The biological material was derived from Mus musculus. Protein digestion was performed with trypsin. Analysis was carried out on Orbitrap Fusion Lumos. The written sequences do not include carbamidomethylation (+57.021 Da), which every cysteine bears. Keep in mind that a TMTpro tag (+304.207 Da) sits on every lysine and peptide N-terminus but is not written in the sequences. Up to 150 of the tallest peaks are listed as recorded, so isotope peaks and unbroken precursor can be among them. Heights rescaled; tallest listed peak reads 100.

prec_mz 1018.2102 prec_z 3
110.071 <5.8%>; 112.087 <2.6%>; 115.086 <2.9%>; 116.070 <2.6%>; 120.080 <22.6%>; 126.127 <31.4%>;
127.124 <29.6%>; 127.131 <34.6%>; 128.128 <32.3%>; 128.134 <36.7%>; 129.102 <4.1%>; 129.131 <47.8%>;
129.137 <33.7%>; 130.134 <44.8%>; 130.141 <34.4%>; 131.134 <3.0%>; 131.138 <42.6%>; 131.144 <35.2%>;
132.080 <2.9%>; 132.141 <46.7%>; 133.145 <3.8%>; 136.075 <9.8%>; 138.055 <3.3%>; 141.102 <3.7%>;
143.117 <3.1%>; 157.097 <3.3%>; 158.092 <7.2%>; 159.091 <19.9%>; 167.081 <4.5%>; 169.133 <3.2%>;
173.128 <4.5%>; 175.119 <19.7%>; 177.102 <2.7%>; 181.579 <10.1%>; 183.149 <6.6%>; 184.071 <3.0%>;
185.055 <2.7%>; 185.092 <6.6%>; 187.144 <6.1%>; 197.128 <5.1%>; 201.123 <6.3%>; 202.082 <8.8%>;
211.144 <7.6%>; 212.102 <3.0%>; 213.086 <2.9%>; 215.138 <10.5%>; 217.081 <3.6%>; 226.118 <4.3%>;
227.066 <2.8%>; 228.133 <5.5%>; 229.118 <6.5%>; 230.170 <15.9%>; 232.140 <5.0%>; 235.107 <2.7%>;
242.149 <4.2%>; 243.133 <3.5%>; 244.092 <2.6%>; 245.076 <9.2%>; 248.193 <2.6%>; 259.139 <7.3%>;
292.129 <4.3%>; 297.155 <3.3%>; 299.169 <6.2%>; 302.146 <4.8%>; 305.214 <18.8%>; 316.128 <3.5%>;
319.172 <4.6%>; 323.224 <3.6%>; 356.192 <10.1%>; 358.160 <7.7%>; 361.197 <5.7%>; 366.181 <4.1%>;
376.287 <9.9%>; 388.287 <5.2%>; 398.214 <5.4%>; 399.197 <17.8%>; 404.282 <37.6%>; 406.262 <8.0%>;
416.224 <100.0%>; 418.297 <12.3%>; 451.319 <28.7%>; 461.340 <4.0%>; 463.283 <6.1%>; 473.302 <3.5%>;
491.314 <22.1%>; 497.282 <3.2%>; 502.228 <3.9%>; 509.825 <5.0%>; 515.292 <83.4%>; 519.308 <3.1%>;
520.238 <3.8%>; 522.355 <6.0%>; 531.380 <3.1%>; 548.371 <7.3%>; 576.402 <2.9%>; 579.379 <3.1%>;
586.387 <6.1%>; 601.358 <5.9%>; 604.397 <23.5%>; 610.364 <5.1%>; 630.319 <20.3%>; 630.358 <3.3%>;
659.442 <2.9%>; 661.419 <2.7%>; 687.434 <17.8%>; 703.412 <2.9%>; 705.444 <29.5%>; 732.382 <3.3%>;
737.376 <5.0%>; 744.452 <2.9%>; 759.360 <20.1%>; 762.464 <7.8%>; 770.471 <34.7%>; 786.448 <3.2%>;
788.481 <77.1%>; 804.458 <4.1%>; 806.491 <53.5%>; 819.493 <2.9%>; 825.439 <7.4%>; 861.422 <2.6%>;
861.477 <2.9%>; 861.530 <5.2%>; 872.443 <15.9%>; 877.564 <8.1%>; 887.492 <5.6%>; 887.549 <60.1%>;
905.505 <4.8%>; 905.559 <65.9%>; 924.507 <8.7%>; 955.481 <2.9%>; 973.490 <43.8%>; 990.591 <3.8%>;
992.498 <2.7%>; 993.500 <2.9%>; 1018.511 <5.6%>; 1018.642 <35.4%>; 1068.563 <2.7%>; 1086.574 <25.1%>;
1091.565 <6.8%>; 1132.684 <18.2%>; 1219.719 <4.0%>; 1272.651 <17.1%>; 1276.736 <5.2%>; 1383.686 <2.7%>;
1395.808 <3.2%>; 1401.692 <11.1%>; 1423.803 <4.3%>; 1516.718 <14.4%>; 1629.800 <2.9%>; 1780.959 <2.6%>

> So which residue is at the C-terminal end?
R, that is, arginine.

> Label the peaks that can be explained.
175.119 y1 +R
232.140 y2 +G
319.172 y3 +S
416.224 y4 +P
515.292 y5 +V
630.319 y6 +D
759.360 y7 +E
872.443 y8 +L
973.490 y9 +T
1086.574 y10 +L
1272.651 y11 +W
1401.692 y12 +E
1516.718 y13 +D
1629.800 y14 +L
404.282 b1 +V
491.314 b2 +S
604.397 b3 +L
705.444 b4 +T
806.491 b5 +T
905.559 b6 +V
1132.684 b8 +LN
1219.719 b9 +S
1276.736 b10 +G
1423.803 b11 +F
1780.959 b14 +LDE
158.092 y1-NH3
302.146 y3-NH3
398.214 y4-H2O
399.197 y4-NH3
497.282 y5-H2O
955.481 y9-H2O
1068.563 y10-H2O
1383.686 y12-H2O
473.302 b2-H2O
586.387 b3-H2O
687.434 b4-H2O
788.481 b5-H2O
887.549 b6-H2O
376.287 a1
576.402 a3
877.564 a6
1395.808 a11
157.097 PS-CO internal
167.081 PS-H2O internal
169.133 VP-CO internal
173.128 SL-CO internal
184.071 NS-H2O internal
185.092 PS internal
187.144 LT-CO internal
197.128 VP internal
201.123 SL internal
202.082 NS internal
215.138 LT internal
217.081 DE-CO internal
227.066 DE-H2O internal
228.133 LN internal
229.118 LD internal
243.133 LE internal
245.076 DE internal
292.129 SGF internal
316.128 EW internal
358.160 LDE internal
112.087 imm(R-NH3)
120.080 imm(F)
159.091 imm(W)
305.214 cleaved tag
126.127 tag reporter
127.124 tag reporter
127.131 tag reporter
128.128 tag reporter
128.134 tag reporter
129.131 tag reporter
129.137 tag reporter
130.134 tag reporter
130.141 tag reporter
131.134 tag reporter
131.138 tag reporter
131.144 tag reporter
132.141 tag reporter
133.145 tag reporter

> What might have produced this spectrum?
VSLTTVLNSGFLDEWLTLEDVPSGR, probability 0.99

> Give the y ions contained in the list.
y1, y2, y3, y4, y5, y6, y7, y8, y9, y10, y11, y12, y13 and y14.

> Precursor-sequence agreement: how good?
Against the calculated m/z of 1018.2103, the error is 0.0 ppm.

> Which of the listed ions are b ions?
b1, b2, b3, b4, b5, b6, b8, b9, b10, b11 and b14.